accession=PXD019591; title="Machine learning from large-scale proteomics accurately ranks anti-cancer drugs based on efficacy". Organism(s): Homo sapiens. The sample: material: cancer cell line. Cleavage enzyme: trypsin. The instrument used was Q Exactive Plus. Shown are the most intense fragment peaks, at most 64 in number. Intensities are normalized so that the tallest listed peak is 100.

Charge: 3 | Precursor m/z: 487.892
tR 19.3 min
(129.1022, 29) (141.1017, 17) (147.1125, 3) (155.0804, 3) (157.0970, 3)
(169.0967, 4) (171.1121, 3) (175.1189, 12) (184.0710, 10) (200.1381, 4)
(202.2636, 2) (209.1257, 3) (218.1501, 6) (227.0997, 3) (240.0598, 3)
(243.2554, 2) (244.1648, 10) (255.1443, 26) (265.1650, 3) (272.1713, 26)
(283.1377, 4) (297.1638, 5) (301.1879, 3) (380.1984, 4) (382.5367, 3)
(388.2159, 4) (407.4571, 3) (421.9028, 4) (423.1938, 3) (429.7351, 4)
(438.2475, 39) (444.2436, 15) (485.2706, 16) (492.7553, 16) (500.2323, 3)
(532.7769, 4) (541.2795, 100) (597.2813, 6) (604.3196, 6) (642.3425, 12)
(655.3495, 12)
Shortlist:
#1 GGS[Phospho]VPPQHHPSGPK (0.99)
Monoisotopic mass: 1460.6562 Da
From protein: Sorting nexin-18 (SNX18, Q96RF0)
Location: 207-220
Protein's organism: Homo sapiens
Order not fixed by the main ion series: G1-V4, P6-Q7
Ions assigned:
(129.1022, 29)[y1-H2O] (141.1017, 17)[?] (147.1125, 3)[y1] (155.0804, 3)[int GP] (157.0970, 3)[?]
(169.0967, 4)[?] (171.1121, 3)[?] (175.1189, 12)[?] (184.0710, 10)[b3-H3PO4] (200.1381, 4)[?]
(202.2636, 2)[?] (209.1257, 3)[?] (218.1501, 6)[?] (227.0997, 3)[?] (240.0598, 3)[?]
(243.2554, 2)[?] (244.1648, 10)[y2] (255.1443, 26)[?] (265.1650, 3)[?] (272.1713, 26)[?]
(283.1377, 4)[b4-H3PO4] (297.1638, 5)[?] (301.1879, 3)[y3] (380.1984, 4)[y7²⁺] (382.5367, 3)[?]
(388.2159, 4)[y4] (407.4571, 3)[?] (421.9028, 4)[?] (423.1938, 3)[?] (429.7351, 4)[?]
(438.2475, 39)[?] (444.2436, 15)[?] (485.2706, 16)[y5] (492.7553, 16)[y9²⁺] (500.2323, 3)[int PQHH]
(532.7769, 4)[?] (541.2795, 100)[y10²⁺] (597.2813, 6)[?] (604.3196, 6)[y6-H2O] (642.3425, 12)[?]
(655.3495, 12)[?]